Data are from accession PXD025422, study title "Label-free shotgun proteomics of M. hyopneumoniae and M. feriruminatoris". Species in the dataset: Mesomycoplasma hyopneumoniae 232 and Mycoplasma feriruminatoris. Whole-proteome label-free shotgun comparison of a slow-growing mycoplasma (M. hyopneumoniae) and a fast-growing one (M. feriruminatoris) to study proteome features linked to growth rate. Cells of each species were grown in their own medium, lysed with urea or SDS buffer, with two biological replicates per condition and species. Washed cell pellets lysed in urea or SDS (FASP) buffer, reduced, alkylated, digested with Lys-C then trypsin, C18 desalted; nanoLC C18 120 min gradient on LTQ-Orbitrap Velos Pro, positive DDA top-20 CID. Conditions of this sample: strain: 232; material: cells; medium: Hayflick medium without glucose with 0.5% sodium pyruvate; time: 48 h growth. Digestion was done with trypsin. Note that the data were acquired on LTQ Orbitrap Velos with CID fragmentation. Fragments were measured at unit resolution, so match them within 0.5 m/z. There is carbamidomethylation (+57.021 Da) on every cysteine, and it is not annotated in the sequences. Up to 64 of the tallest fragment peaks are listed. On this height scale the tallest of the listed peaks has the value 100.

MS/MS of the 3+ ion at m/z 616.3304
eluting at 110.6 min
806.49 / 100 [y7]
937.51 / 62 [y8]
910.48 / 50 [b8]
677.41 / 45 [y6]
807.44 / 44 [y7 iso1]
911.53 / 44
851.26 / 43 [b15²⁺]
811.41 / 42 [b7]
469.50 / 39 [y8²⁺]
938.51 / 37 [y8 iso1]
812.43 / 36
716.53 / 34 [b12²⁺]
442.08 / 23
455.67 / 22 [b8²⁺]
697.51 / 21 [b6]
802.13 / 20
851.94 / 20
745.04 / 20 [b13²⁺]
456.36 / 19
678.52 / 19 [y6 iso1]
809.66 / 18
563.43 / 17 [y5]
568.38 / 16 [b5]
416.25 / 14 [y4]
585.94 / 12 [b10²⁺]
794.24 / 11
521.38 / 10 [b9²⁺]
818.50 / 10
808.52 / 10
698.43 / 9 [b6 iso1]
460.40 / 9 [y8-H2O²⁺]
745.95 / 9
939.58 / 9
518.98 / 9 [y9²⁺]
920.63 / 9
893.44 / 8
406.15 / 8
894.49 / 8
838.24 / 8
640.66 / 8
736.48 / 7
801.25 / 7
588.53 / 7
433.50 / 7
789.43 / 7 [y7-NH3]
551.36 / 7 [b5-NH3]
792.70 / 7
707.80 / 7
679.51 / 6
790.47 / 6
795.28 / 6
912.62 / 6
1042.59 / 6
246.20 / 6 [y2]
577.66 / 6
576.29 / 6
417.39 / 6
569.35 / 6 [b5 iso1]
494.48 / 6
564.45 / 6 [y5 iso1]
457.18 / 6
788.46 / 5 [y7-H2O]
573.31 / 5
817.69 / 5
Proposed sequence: LVNQIENVMENFGLVK
Probability correct: 99%
Calculated monoisotopic mass: 1845.9659 Da | Error: +1.9 ppm | Intensity explained: 65% | Bond coverage: 11 of 15 | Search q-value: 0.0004 | Protein match: Protein GrpE (grpE, Q602D9) | Position in protein: 176-191 | Organism: Mesomycoplasma hyopneumoniae